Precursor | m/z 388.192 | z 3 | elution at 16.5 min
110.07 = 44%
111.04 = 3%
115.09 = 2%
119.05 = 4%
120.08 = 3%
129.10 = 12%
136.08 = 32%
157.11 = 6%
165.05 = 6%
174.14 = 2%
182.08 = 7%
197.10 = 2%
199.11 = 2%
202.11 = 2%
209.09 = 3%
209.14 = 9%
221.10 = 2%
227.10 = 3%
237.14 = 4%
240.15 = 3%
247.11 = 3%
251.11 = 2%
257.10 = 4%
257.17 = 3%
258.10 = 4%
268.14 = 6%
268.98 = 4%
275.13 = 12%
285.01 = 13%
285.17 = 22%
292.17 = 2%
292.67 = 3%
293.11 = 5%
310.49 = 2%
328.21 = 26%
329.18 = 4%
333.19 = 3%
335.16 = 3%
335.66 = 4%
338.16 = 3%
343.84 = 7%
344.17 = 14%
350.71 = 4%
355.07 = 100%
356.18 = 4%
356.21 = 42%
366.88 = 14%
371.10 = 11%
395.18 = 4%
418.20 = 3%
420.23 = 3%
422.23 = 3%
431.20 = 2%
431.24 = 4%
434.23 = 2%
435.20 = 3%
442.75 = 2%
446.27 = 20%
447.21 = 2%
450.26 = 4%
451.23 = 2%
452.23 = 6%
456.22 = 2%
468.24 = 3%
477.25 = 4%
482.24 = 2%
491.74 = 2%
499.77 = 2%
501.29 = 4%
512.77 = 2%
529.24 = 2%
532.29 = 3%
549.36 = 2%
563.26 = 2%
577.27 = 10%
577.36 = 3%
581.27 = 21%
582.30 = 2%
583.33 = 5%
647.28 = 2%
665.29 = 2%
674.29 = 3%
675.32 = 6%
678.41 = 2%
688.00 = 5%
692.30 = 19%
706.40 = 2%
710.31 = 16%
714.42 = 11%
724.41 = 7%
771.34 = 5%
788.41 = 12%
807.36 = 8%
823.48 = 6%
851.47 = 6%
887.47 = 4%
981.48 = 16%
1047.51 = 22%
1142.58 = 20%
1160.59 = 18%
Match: RQAPEERNY
Confidence in the match: 99%
Modified residues: none | Share of listed intensity explained: 30% | Source protein: Unconventional myosin-VIIb (MYO7B, Q6PIF6) | Protein positions: 244-252 | Protein's organism: Homo sapiens | Precursor neutral mass: 1161.554 Da
Peak assignments: 356.21 = b3, 136.08 = Imm-Y, 328.21 = a3, 285.17 = b2, 581.27 = y4, 692.30 = y5-H2O, 981.48 = b8, 710.31 = y5, 807.36 = y6, 182.08 = y1, 268.14 = b2-NH3, 452.23 = y3, 395.18 = y6-H2O²⁺, 435.20 = y3-NH3, 257.17 = a2, 582.30 = b5, 529.24 = int. EERN, 482.24 = b8-H2O²⁺, 563.26 = y4-H2O, 434.23 = b7²⁺
Further peaks fit a co-eluting peptide: HHVIARHEY [z=3] - 275.13 = b2, 675.32 = y5, 714.42 = b6, 788.41 = y6, 851.47 = b7, 887.47 = y7

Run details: Source organism: Homo sapiens. Sample details: material: primary tumor tissue (colon); clinical group: colorectal adenocarcinoma; extract: HLA class I peptides (W6/32 immunoprecipitation). No protease step here; the peptides were measured undigested. Spectrometer: Orbitrap Ascend.